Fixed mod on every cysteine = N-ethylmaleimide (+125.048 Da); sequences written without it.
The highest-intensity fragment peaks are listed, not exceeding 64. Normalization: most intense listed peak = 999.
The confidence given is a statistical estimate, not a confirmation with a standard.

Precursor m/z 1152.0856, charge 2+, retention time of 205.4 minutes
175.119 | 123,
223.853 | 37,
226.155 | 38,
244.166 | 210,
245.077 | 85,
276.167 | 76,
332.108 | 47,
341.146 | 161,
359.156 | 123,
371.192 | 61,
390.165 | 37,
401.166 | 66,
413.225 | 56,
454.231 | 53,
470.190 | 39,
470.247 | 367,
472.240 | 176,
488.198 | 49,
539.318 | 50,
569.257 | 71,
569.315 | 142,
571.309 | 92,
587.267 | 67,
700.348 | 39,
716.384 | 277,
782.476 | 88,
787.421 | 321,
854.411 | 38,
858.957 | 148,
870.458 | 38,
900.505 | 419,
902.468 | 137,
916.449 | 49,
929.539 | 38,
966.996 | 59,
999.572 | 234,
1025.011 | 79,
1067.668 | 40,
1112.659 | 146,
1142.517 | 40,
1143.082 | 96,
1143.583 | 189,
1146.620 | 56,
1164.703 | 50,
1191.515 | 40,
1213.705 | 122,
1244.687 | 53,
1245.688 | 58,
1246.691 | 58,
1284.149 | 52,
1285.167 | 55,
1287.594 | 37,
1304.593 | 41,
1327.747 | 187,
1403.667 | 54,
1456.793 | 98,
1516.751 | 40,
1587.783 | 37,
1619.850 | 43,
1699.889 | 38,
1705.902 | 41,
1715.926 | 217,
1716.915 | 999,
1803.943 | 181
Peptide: VGVDESPYENTLVLAFVGHTR
Confidence in the match: confident
Close rivals: none
Modified residues: none; Chemical formula: C103H159N27O33; Cleavages seen: 17 of 20; Protein: DNA damage-binding protein 1 (pic, Q9XYZ5); Location: 413-433; Taxon: Drosophila melanogaster; Precursor neutral mass: 2302.157 Da; Residues the ladder does not order: V1-D4
Matched peaks: y15 1716.915, y8 900.505, y4 470.247, y7 787.421, y6 716.384, y9 999.572, precursor-NH3 2+ 1143.583, y12 1327.747, y16 1803.943, y15 2+ 858.957, y10 1112.659, y5 569.315, y16 2+ 902.468, y1 175.119, y11 1213.705, y13 1456.793, precursor-H2O 2+ 1143.082, internal DE 245.077, y2 276.167, b6-H2O 569.257, b6 587.267, internal GVDE 401.166, b4 371.192, y17 2+ 966.996, y3 413.225, b13 1403.667, internal DES 332.108, y14 1619.850, b12 1304.593, b14 1516.751, b11 1191.515, y15-NH3 1699.889, b15 1587.783, internal PYE 390.165

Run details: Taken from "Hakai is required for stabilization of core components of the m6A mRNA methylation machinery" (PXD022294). Sample organism: Drosophila melanogaster. Sample details: strain: S2R+; material: cells; genotype: control knockdown (lacZ dsRNA). The proteins underwent trypsin digestion. Note that the data were acquired on Q Exactive Plus with HCD fragmentation.